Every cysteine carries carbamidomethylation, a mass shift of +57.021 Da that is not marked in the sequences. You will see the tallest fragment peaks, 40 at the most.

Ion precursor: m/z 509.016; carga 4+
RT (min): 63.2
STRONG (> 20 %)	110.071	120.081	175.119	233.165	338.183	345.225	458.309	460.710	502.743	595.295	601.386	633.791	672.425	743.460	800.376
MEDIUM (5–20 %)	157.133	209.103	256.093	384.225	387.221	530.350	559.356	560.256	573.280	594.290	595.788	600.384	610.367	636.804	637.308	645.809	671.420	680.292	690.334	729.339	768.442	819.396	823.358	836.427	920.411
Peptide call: HAGQDLTLHTDTPSTIAVR
P(correct): 0.90
Formula: C86H141N27O30
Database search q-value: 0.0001
Source protein: Uncharacterized glycosyl hydrolase Rv3401 (Rv3401, P9WN13)
Protein's organism: Mycobacterium tuberculosis
Peak assignments: 175.119 y1; 345.225 y3; 458.309 y4; 559.356 y5; 209.103 b2; 836.427 b8; 645.809 b12^2; 819.396 b8-NH3; 636.804 b12-H2O^2; 729.339 b14-NH3^2; 110.071 Imm-H; 637.308 b12-H2O^2+i

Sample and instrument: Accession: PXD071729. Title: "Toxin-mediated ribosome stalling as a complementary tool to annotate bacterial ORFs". Sample: Mycobacterium tuberculosis H37Rv. Enzyme used for proteolysis: trypsin. These spectra were measured on Orbitrap Eclipse.